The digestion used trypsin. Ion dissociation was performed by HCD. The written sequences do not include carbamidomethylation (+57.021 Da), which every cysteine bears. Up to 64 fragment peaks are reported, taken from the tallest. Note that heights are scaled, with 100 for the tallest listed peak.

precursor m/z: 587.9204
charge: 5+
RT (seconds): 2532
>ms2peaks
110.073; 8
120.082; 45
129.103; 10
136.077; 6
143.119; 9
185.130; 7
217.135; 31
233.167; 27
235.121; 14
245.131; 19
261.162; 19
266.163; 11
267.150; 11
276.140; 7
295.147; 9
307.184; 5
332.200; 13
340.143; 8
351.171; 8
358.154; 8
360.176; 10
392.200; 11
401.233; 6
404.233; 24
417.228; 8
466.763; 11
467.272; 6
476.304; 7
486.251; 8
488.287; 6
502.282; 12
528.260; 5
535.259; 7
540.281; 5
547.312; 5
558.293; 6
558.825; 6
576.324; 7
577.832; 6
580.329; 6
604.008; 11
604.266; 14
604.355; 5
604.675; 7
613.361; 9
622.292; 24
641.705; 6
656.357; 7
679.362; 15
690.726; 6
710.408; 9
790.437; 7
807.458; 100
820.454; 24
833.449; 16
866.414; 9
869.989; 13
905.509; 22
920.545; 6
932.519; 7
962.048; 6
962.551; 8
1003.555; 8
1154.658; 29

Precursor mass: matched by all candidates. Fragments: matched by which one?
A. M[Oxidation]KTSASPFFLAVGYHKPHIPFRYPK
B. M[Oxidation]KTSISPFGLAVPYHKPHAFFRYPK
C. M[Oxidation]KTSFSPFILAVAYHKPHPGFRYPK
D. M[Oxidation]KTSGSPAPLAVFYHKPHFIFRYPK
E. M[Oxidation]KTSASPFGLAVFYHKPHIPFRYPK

A, that is, M[Oxidation]KTSASPFFLAVGYHKPHIPFRYPK.

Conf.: 99%
Peak labels:
110.073 immonium H
120.082 immonium F
129.103 y1-18
136.077 immonium Y
185.130 int LA
217.135 int PF-28
233.167 int FL-28
235.121 int PH
245.131 int PF
261.162 int FL
266.163 int HK
267.150 int FF-28
276.140 b2
295.147 int FF
332.200 int FLA
351.171 b7-18(2+)
358.154 int GYH
360.176 b7(2+)
392.200 int PFF
401.233 int PFR
404.233 y6(2+)
417.228 int RYP
476.304 int KPHI
486.251 int GYHK
535.259 b5
558.293 b6-64
576.324 int PFFLA
577.832 y9(2+)
580.329 y14(3+)
604.008 y15(3+)
622.292 b6
641.705 y16(3+)
690.726 y17(3+)
710.408 y5
790.437 y6-17
807.458 y6
820.454 y13(2+)
866.414 b8
869.989 y14(2+)
905.509 y15(2+)
920.545 y7
962.048 y16(2+)
962.551 y16(2+) isotope
1154.658 y9